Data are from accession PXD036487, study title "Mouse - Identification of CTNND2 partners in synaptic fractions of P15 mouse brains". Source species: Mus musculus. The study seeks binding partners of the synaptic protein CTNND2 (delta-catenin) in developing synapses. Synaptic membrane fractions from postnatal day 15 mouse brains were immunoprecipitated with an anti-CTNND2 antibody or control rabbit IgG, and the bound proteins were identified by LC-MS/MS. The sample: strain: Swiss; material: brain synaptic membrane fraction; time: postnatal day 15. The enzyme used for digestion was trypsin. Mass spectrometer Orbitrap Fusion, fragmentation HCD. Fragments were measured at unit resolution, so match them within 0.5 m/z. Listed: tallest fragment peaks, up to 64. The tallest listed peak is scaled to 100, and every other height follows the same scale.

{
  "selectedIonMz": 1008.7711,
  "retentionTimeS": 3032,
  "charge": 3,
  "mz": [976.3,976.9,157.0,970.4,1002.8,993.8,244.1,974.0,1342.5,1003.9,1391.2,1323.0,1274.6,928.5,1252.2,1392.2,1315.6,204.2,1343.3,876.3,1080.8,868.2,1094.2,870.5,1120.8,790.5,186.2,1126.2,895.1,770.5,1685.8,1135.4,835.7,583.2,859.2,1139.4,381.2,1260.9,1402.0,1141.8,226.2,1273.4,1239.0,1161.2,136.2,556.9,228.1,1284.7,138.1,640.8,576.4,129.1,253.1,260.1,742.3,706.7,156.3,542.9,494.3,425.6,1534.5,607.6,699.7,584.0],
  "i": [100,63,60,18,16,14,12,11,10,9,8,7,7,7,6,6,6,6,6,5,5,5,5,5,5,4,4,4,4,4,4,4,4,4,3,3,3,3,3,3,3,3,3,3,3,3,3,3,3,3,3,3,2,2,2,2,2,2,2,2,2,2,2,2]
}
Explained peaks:
136.2,imm Y
226.2,y2-H2O
228.1,b2
244.1,y2
381.2,y3
640.8,y11²⁺
868.2,b8
976.3,precursor-H3PO4³⁺
1002.8,precursor-H2O³⁺
1315.6,y23²⁺
1342.5,b24-H3PO4²⁺
Putative peptide: RAS[Phospho]VCAEAYNPDEEEDDAESRIIHPK (prob. 0.85)
Modified residues: phosphorylation on S3 | Calculated monoisotopic mass: 3023.2968 Da | Precursor error: -1.8 ppm | Intensity explained: 31% | Bonds covered: 6 of 25 | Protein: cAMP-dependent protein kinase type II-beta regulatory subunit (Prkar2b, P31324) | Taxon: Mus musculus | Neutral mass: 3023.291 Da